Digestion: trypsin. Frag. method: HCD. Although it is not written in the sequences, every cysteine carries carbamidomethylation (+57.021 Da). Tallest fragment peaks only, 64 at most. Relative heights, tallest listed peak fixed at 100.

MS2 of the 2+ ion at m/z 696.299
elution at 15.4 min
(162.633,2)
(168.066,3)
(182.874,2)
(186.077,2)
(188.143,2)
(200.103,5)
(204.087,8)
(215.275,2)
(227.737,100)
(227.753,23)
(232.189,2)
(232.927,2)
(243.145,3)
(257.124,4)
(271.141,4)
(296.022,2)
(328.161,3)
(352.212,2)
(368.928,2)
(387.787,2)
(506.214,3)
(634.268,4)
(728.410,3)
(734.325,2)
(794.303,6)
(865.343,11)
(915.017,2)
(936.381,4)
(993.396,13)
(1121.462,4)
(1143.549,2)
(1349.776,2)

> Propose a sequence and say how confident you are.
* AAGAQGAACGAGCNR (prob. 99%)

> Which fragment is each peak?
- y4, 506.21
- y6, 634.27
- y7, 794.30
- y8, 865.34
- y9, 936.38
- y10, 993.40
- y11, 1121.46
- b3, 200.10
- b4, 271.14
- a4, 243.15
- internal GAQ, 257.12
- internal AGAQ, 328.16